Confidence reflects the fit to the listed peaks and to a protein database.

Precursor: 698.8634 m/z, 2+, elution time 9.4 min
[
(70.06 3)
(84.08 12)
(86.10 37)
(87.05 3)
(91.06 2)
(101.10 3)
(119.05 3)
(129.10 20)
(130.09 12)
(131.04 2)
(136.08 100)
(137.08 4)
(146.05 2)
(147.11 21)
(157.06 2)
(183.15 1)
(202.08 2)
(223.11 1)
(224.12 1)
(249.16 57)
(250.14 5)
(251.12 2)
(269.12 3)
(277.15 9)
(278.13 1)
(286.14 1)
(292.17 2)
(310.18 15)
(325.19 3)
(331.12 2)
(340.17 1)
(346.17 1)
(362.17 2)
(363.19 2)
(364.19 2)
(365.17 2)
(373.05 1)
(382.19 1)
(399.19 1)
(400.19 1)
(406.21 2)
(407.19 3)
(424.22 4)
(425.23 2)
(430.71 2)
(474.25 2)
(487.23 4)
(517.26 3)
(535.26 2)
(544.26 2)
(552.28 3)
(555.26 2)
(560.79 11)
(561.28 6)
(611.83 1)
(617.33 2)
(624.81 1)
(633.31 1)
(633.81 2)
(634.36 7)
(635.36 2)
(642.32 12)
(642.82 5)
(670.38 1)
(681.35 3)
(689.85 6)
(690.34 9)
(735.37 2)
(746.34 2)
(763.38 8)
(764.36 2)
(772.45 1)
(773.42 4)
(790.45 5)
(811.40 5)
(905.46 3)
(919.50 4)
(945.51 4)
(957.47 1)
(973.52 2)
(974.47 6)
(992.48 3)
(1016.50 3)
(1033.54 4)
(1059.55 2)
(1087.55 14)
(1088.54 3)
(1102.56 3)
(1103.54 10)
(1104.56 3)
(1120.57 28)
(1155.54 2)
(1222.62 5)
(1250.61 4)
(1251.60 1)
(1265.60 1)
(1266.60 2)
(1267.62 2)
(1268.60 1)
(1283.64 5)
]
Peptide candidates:
1. LYSNERPLNYK - 0.99
Calculated monoisotopic mass: 1395.7147 Da
Cleavages seen: 10 of 10
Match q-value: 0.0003
Protein match: Multiple inositol polyphosphate phosphatase 1 (100578307, A0A7M7G9X0)
Protein's organism: Apis mellifera
Stretches of unproven order: none
What each peak is: 147.11 [y1], 310.18 [y2], 424.22 [y3], 634.36 [y5], 790.45 [y6], 919.50 [y7], 1033.54 [y8], 517.26 [y8^2+], 1120.57 [y9], 560.79 [y9^2+], 1283.64 [y10], 642.32 [y10^2+], 277.15 [b2], 364.19 [b3], 763.38 [b6], 382.19 [b6^2+], 430.71 [b7^2+], 973.52 [b8], 1087.55 [b9], 1250.61 [b10], 129.10 [y1-H2O], 130.09 [y1-NH3], 292.17 [y2-H2O], 406.21 [y3-H2O], 407.19 [y3-NH3], 617.33 [y5-NH3], 773.42 [y6-NH3], 1016.50 [y8-NH3], 1102.56 [y9-H2O], 1103.54 [y9-NH3], 552.28 [y9-NH3^2+], 1265.60 [y10-H2O], 1266.60 [y10-NH3], 633.31 [y10-H2O^2+], 633.81 [y10-NH3^2+], 346.17 [b3-H2O], 746.34 [b6-NH3], 535.26 [b9-H2O^2+], 249.16 [a2], 735.37 [a6], 945.51 [a8], 1059.55 [a9], 1222.62 [a10], 689.85 [precursor-H2O^2+], 690.34 [precursor-NH3^2+], 202.08 [internal-SN], 325.19 [internal-PLN], 331.12 [internal-SNE], 400.19 [internal-NER], 487.23 [internal-SNER], 70.06 [imm P], 86.10 [imm L/I], 101.10 [imm K], 136.08 [imm Y], 635.36 [y5 iso1], 642.82 [y10^2+ iso1], 1088.54 [b9 iso1], 1104.56 [y9-NH3 iso1], 1251.60 [b10 iso1], 1267.62 [y10-NH3 iso1]

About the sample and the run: Taxonomy: Apis mellifera. Conditions of this sample: material: sperm; time: adult male, 2-3 weeks after emergence; method: MudPIT, strong cation exchange then C18, Agilent QTOF. The digestion used trypsin.